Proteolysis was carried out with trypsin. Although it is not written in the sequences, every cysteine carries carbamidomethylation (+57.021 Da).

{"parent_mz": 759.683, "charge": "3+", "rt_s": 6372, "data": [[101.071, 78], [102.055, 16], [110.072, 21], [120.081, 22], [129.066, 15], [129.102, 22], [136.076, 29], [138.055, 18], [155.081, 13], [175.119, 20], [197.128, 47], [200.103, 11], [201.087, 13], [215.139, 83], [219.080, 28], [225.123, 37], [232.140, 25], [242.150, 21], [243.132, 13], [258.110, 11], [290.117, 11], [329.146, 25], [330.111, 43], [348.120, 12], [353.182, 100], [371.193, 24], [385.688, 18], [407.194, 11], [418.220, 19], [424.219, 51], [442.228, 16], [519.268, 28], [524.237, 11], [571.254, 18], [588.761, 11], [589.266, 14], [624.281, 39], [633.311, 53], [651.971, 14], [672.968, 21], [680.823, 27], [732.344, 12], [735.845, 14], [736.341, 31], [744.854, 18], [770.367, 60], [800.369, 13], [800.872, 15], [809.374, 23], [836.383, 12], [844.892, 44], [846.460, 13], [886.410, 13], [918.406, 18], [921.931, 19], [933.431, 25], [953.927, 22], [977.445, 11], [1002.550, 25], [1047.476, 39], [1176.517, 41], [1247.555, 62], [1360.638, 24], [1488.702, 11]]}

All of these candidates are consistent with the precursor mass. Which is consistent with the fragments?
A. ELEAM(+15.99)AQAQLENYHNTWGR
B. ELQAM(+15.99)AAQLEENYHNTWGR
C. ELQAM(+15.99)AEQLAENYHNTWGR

C
Per candidate, the matched b and y ions number 15 for A, 20 for B and 26 for C.

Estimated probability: 99%
Fragment matches: immonium Q (101.07); a1 (102.06); immonium H (110.07); immonium Y (136.08); y1 (175.12); internal-QA (200.10); internal-AE (201.09); a2 (215.14); internal-AM(+15.99) (219.08); b2-H2O (225.12); y2 (232.14); internal-LQ (242.15); b2 (243.13); internal-EQ (258.11); internal-AM(+15.99)A (290.12); internal-AEQ (329.15); internal-M(+15.99)AE-H2O (330.11); internal-M(+15.99)AE (348.12); b3-H2O (353.18); b3 (371.19); y6++ (385.69); y3 (418.22); b4-H2O (424.22); b4 (442.23); y4 (519.27); y8++ (524.24); b5-H2O (571.25); y9++ (588.76); b5 (589.27); y10++ (624.28); y5 (633.31); y11++ (680.82); y12-H2O++ (735.85); y12-NH3++ (736.34); y12++ (744.85); y6 (770.37); y13-H2O++ (800.37); y13-H2O++ isotope (800.87); y13++ (809.37); y14-NH3++ (836.38); y14++ (844.89); y15-CH4SO++ (886.41); y15++ (918.41); y16-CH4SO++ (921.93); y7 (933.43); y16++ (953.93); y8 (1047.48); y9 (1176.52); y10 (1247.56); y11 (1360.64); y12 (1488.70)